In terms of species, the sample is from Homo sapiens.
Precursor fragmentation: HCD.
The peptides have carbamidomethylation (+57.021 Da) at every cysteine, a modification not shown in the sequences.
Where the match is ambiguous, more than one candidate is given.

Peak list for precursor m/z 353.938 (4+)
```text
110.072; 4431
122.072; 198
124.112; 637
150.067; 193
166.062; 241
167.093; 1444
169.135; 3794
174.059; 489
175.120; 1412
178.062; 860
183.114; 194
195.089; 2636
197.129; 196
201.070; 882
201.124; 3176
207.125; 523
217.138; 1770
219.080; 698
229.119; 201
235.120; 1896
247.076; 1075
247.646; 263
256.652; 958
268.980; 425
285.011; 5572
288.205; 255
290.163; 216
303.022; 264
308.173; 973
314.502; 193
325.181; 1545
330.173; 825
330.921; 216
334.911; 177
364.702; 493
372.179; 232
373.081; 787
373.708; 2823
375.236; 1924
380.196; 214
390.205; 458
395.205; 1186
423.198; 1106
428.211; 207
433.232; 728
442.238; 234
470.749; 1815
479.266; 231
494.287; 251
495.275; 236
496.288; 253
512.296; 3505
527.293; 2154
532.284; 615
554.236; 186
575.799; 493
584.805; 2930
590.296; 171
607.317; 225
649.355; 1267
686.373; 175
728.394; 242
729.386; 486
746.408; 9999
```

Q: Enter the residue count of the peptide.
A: Residue count: 12.

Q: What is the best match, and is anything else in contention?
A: LMDLGHPHHSIR 0.99

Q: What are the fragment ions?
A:
m/z 175.120: y1 +R
m/z 288.205: y2 +I
m/z 375.236: y3 +S
m/z 512.296: y4 +H
m/z 256.652: y4^2
m/z 649.355: y5 +H
m/z 325.181: y5^2
m/z 746.408: y6 +P
m/z 373.708: y6^2
m/z 442.238: y7^2 +H
m/z 470.749: y8^2 +G
m/z 527.293: y9^2 +L
m/z 584.805: y10^2 +D
m/z 390.205: y10^3
m/z 494.287: y4-H2O
m/z 495.275: y4-NH3
m/z 247.646: y4-H2O^2
m/z 728.394: y6-H2O
m/z 729.386: y6-NH3
m/z 364.702: y6-H2O^2
m/z 433.232: y7-H2O^2
m/z 575.799: y10-H2O^2
m/z 217.138: a2
m/z 167.093: internal GH-CO
m/z 183.114: internal SI-H2O
m/z 195.089: internal GH
m/z 201.124: internal SI
m/z 207.125: internal HP-CO
m/z 219.080: internal MD-CO
m/z 229.119: internal DL
m/z 235.120: internal HP
m/z 247.076: internal MD
m/z 308.173: internal LGH
m/z 372.179: internal HPH
m/z 423.198: internal DLGH
m/z 110.072: imm(H)